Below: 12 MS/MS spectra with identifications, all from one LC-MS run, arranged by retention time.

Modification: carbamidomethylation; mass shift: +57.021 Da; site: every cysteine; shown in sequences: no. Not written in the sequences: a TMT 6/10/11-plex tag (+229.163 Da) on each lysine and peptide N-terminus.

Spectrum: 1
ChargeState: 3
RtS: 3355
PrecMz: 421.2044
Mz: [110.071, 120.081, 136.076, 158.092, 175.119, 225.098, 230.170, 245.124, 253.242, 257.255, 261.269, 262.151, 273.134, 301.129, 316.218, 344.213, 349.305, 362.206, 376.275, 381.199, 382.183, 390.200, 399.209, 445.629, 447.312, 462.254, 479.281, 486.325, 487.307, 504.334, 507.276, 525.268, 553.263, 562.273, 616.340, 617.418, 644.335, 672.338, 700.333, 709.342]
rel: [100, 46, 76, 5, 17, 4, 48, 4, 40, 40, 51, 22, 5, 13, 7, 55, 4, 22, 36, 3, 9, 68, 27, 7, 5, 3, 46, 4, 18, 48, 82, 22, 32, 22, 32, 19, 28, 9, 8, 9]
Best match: CYFYHSR
Chance of being right: 99%
Taxon: Mytilus galloprovincialis | Neutral mass: 1260.591 Da
Interpreted peaks: 110.07 [imm H]; 120.08 [imm F]; 136.08 [imm Y]; 158.09 [y1-NH3]; 175.12 [y1]; 225.10 [int. HS]; 230.17 [whole tag]; 245.12 [y2-NH3]; 262.15 [y2]; 273.13 [int. YH-CO]; 301.13 [int. YH]; 362.21 [a1]; 381.20 [y3-H2O]; 382.18 [y3-NH3]; 390.20 [b1]; 399.21 [y3]; 525.27 [a2]; 553.26 [b2]; 562.27 [y4]; 672.34 [a3]; 700.33 [b3]; 709.34 [y5]

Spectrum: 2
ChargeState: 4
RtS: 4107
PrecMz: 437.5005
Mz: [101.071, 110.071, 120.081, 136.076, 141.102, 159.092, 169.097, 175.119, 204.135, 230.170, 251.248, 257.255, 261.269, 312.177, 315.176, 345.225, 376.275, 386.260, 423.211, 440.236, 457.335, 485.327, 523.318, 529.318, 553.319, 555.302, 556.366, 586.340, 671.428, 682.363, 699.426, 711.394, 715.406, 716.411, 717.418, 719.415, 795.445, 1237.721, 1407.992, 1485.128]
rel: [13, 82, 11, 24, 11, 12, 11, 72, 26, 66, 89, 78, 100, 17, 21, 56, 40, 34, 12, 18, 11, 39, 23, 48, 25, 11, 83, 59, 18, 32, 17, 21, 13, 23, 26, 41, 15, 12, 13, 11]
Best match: VGHSTQILELQHR
Chance of being right: 99%
Taxon: Mytilus galloprovincialis | Neutral mass: 1745.973 Da
Interpreted peaks: 101.07 [imm Q]; 110.07 [imm H]; 175.12 [y1]; 230.17 [whole tag]; 312.18 [y2]; 386.26 [b2]; 423.21 [y3-NH3]; 440.24 [y3]; 523.32 [b3]; 553.32 [y4]; 682.36 [y5]; 711.39 [b5]; 795.45 [y6]

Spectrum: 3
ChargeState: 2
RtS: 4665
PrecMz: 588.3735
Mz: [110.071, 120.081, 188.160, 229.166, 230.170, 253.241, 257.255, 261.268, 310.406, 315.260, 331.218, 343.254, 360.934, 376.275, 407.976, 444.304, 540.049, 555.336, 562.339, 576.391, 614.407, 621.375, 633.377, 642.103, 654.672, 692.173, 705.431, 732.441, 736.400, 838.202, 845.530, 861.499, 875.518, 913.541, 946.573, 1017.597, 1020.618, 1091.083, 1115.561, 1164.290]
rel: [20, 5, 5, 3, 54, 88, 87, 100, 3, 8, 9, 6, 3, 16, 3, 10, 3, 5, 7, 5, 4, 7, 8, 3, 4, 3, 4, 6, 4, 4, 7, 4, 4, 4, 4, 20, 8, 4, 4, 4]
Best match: TIVAEGK
Chance of being right: 90%
Neutral mass: 1174.732 Da
Interpreted peaks: 230.17 [whole tag]; 331.22 [b1]; 376.28 [y1]; 444.30 [b2]; 562.34 [y3]; 614.41 [b4]; 633.38 [y4]; 732.44 [y5]; 845.53 [y6]

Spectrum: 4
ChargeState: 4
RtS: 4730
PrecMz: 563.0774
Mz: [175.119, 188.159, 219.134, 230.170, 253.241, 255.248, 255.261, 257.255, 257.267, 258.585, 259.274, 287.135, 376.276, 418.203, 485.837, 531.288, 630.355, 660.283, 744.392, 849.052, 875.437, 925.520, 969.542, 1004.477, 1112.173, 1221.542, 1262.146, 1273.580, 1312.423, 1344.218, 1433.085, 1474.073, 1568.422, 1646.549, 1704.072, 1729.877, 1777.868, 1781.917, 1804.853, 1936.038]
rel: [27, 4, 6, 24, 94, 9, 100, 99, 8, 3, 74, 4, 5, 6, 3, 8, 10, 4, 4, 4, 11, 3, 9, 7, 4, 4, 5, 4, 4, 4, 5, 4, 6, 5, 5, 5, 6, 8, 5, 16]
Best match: AKEKTEMNVLNER
Chance of being right: 90%
Taxon: Mytilus galloprovincialis | Neutral mass: 2248.280 Da
Interpreted peaks: 175.12 [y1]; 230.17 [whole tag]; 287.14 [y2-NH3]; 418.20 [y3]; 531.29 [y4]; 630.36 [y5]; 744.39 [y6]; 875.44 [y7]; 1004.48 [y8]

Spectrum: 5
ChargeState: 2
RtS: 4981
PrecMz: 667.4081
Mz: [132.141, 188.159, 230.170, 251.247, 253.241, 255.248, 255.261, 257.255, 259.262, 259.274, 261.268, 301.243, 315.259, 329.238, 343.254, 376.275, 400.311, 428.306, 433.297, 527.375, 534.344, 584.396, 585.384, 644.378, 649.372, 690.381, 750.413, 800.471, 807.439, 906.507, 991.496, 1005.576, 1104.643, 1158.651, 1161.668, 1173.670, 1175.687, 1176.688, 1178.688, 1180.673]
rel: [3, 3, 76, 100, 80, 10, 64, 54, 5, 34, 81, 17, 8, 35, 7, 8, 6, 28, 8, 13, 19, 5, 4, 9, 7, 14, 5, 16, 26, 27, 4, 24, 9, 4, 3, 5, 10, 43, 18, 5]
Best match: VVVGTDTGK
Chance of being right: 99%
Neutral mass: 1332.802 Da
Interpreted peaks: 230.17 [whole tag]; 301.24 [a1]; 329.24 [b1]; 376.28 [y1]; 400.31 [a2]; 428.31 [b2]; 433.30 [y2]; 527.38 [b3]; 534.34 [y3]; 584.40 [b4]; 649.37 [y4]; 750.41 [y5]; 800.47 [b6]; 807.44 [y6]; 906.51 [y7]; 1005.58 [y8]

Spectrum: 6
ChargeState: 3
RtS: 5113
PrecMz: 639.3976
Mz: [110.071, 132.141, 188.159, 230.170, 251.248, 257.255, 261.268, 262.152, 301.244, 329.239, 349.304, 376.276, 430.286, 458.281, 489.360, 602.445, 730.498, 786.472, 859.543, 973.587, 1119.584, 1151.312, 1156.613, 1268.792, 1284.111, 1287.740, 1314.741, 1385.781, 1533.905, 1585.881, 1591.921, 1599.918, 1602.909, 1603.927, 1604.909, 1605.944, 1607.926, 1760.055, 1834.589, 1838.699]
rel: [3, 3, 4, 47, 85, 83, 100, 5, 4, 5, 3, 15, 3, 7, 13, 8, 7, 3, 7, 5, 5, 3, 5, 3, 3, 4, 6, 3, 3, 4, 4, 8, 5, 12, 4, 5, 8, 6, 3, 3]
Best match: VEKQNEQILK
Chance of being right: 99%
Taxon: Mytilus galloprovincialis | Neutral mass: 1915.171 Da
Interpreted peaks: 230.17 [whole tag]; 301.24 [a1]; 329.24 [b1]; 376.28 [y1]; 430.29 [a2]; 458.28 [b2]; 489.36 [y2]; 602.45 [y3]; 730.50 [y4]; 859.54 [y5]; 973.59 [y6]; 1314.74 [b7]

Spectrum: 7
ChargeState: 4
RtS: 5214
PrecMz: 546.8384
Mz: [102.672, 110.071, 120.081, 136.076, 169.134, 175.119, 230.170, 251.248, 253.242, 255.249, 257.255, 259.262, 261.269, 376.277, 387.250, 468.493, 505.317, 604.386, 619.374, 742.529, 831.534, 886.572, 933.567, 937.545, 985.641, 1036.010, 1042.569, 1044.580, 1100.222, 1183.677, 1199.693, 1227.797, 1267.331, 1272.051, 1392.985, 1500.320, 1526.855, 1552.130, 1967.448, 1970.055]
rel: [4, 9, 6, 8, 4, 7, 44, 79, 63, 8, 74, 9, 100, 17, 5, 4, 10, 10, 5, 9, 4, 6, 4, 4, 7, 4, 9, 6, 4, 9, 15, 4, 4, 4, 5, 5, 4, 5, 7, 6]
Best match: AKDIVPVQDRVEK
Chance of being right: 90%
Taxon: Mytilus galloprovincialis | Neutral mass: 2183.324 Da
Interpreted peaks: 230.17 [whole tag]; 376.28 [y1]; 387.25 [b3++]; 505.32 [y2]; 604.39 [y3]; 886.57 [b4]; 933.57 [y12-H2O++]; 985.64 [b5]; 1199.69 [y8]; 1526.86 [y11]

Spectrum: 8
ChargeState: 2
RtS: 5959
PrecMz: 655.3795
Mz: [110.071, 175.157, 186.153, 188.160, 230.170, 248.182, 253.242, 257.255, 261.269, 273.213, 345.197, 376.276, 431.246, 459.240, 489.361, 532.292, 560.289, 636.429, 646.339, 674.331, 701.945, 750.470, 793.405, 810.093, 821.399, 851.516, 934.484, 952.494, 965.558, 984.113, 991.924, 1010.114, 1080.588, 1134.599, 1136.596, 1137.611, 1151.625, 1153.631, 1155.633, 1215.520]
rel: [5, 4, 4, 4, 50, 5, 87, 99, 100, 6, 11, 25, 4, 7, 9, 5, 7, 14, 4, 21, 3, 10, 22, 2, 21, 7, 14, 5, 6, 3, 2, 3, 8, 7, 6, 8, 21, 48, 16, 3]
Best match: DNTNFLK
Chance of being right: 99%
Taxon: Mytilus galloprovincialis | Neutral mass: 1308.744 Da
Interpreted peaks: 230.17 [whole tag]; 345.20 [b1]; 376.28 [y1]; 431.25 [a2]; 459.24 [b2]; 489.36 [y2]; 532.29 [a3]; 560.29 [b3]; 636.43 [y3]; 646.34 [a4]; 674.33 [b4]; 750.47 [y4]; 793.41 [a5]; 821.40 [b5]; 851.52 [y5]; 934.48 [b6]; 965.56 [y6]

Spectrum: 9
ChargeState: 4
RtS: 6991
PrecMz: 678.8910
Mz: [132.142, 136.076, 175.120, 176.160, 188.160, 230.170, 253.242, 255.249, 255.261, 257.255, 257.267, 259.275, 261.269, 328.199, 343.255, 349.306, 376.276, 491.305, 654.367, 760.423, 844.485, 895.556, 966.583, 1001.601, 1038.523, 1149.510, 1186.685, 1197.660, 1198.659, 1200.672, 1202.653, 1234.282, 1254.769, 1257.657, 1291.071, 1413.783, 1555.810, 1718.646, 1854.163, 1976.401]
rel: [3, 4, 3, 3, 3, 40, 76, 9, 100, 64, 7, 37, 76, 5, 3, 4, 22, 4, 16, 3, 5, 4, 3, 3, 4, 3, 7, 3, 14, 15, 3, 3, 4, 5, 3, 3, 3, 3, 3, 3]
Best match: LKDADGQICELKYDK
Chance of being right: 90%
Taxon: Mytilus galloprovincialis | Neutral mass: 2711.535 Da
Interpreted peaks: 136.08 [imm Y]; 230.17 [whole tag]; 343.26 [b1]; 376.28 [y1]; 491.31 [y2]; 654.37 [y3]; 1001.60 [b5]; 1186.69 [b7]; 1413.78 [y7]

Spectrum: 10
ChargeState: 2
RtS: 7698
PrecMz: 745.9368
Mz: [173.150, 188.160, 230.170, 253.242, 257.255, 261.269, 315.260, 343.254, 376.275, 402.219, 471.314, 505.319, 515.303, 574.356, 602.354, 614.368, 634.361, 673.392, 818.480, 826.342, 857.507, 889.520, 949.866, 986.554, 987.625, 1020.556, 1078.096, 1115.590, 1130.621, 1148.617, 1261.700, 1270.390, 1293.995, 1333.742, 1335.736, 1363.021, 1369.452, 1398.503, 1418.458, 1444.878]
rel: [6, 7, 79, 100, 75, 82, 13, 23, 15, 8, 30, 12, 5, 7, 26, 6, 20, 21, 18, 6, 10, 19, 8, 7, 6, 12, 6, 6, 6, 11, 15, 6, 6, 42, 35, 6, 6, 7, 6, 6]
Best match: LQMAALEEK
Chance of being right: 99%
Neutral mass: 1489.859 Da
Interpreted peaks: 230.17 [whole tag]; 315.26 [a1]; 343.25 [b1]; 376.28 [y1]; 471.31 [b2]; 505.32 [y2]; 574.36 [a3]; 602.35 [b3]; 634.36 [y3]; 673.39 [b4]; 818.48 [y5]; 857.51 [b6]; 889.52 [y6]; 986.55 [b7]; 1020.56 [y7]; 1115.59 [b8]; 1148.62 [y8]

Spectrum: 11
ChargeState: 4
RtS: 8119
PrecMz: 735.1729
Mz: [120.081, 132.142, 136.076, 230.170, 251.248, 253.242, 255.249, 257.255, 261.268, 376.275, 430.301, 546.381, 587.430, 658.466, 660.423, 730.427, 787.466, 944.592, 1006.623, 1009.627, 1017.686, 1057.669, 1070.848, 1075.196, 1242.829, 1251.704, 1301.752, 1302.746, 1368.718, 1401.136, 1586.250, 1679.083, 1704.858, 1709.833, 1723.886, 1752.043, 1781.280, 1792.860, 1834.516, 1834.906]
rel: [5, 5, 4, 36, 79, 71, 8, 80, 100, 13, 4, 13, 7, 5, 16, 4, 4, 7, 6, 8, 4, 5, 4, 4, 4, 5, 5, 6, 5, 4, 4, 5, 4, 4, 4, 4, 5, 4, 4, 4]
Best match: KAGTQIEDIDEDFKNGLK
Chance of being right: 90%
Taxon: Mytilus galloprovincialis | Neutral mass: 2936.662 Da
Interpreted peaks: 120.08 [imm F]; 230.17 [whole tag]; 376.28 [y1]; 546.38 [y3]; 587.43 [b1]; 658.47 [b2]; 660.42 [y4]; 944.59 [b5]; 1017.69 [y5]; 1057.67 [b6]; 1301.75 [b8]; 1302.75 [b8 isotope]

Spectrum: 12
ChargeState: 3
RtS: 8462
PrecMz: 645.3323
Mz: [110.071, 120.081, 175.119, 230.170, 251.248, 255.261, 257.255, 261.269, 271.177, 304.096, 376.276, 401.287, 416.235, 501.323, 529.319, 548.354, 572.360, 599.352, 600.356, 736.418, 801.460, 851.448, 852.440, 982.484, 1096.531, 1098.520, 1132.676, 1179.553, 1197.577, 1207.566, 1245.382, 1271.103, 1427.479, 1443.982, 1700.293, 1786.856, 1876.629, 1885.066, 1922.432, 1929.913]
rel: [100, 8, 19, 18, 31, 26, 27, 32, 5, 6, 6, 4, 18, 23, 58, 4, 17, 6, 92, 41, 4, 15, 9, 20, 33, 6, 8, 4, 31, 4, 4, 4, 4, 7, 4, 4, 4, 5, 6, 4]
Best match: EGLAHTNMDGMFLIR
Chance of being right: 99%
Taxon: Mytilus galloprovincialis | Neutral mass: 1932.975 Da
Interpreted peaks: 110.07 [imm H]; 120.08 [imm F]; 175.12 [y1]; 230.17 [whole tag]; 271.18 [y2-NH3]; 304.10 [int. MDG]; 401.29 [y3]; 416.24 [b2]; 501.32 [a3]; 529.32 [b3]; 548.35 [y4]; 572.36 [a4]; 600.36 [b4]; 736.42 [y6]; 851.45 [y7]; 982.48 [y8]; 1096.53 [y9]; 1197.58 [y10]

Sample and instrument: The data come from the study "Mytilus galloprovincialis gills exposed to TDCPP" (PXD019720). The origin of the sample is Mytilus galloprovincialis. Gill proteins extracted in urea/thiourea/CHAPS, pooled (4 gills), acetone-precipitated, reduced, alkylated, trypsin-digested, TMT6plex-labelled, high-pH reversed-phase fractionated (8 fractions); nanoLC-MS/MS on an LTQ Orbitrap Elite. Sample details: run type: fraction series; material: gills; mixed conditions: control, solvent control (acetone) and TDCPP 10 µg/L at 7 and 28 days; extract: high pH reversed-phase peptide fraction; fraction: fraction 5. Digestion enzyme: trypsin. Recorded on LTQ Orbitrap Elite.